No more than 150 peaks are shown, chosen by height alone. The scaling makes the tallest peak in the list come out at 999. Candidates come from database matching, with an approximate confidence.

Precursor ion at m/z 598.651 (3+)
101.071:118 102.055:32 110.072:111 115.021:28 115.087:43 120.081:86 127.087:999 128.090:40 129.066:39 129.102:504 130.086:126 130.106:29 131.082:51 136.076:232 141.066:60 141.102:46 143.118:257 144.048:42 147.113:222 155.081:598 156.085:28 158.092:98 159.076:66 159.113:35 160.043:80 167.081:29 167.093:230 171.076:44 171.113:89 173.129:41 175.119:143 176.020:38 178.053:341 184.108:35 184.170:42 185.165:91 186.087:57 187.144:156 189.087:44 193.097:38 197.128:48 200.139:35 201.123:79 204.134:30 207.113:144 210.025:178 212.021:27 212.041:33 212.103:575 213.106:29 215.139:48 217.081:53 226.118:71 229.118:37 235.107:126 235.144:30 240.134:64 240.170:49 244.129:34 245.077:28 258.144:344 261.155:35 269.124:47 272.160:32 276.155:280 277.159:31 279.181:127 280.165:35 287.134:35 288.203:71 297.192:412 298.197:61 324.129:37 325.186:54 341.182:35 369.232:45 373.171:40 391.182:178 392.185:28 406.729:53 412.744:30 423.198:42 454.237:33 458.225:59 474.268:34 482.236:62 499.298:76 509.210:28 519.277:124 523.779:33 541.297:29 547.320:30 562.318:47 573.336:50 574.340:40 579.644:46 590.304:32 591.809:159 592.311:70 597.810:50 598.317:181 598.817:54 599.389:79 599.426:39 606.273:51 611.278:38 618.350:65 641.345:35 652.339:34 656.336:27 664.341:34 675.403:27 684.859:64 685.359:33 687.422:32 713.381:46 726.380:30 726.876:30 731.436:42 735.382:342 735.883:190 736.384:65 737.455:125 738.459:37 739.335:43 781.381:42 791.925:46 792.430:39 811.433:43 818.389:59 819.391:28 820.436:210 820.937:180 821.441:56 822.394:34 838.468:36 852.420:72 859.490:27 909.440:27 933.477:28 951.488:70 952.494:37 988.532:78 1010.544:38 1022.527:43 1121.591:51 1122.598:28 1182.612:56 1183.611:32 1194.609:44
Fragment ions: 147.113 y1 +K, 276.155 y2 +E, 391.182 y3 +D, 519.277 y4 +K, 618.350 y5 +V, 731.436 y6 +L, 859.490 y7 +Q, 988.532 y8 +E, 1182.612 y9 +H(cam), 591.809 y9^2+, 641.345 y10^2+ +V, 684.859 y11^2+ +S, 735.382 y12^2+ +T, 791.925 y13^2+ +I, 820.436 y14^2+ +G, 579.644 y15^3+ +P, 155.081 b2 +GP, 212.103 b3 +G, 325.186 b4 +I, 129.102 y1-H2O, 130.086 y1-NH3, 258.144 y2-H2O, 373.171 y3-H2O, 726.380 y12-H2O^2+, 811.433 y14-H2O^2+, 127.087 a2, 184.108 a3, 297.192 a4, 143.118 internal GI-CO, 171.076 internal TS-H2O, 171.113 internal GI, 187.144 internal IT-CO, 189.087 internal TS, 197.128 internal IT-H2O, 215.139 internal IT, 217.081 internal DE-CO, 244.129 internal KD, 245.077 internal DE, 272.160 internal GIT, 324.129 internal H(cam)E, 423.198 internal VH(cam)E, 482.236 internal TSVH(cam), 101.071 Q immonium, 102.055 E immonium, 110.072 H immonium, 128.090 a2 M+1, 130.106 y1-H2O M+1, 156.085 b2 M+1, 213.106 b3 M+1, 277.159 y2 M+1, 298.197 a4 M+1, 392.185 y3 M+1, 592.311 y9^2+ M+1, 685.359 y11^2+ M+1, 726.876 y12-H2O^2+ M+1, 735.883 y12^2+ M+1, 736.384 y12^2+ M+2, 792.430 y13^2+ M+1, 820.937 y14^2+ M+1, 821.441 y14^2+ M+2, 1183.611 y9 M+1
Proposed peptide: GPGITSVH(cam)EQLVKDEK (high)
Modified residues: carbamidomethylation on H8; Chemical formula: C77H128N22O27; Monoisotopic mass: 1792.9319 Da; Bond coverage: 15 of 15

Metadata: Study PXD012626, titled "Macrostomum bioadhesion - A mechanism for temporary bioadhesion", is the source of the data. The sample material stems from Macrostomum lignano. Conditions of this sample: strain: DV1; material: adhesive footprints. Protease for the digest: trypsin. Peptides were fragmented with HCD and the spectra were recorded on Q Exactive.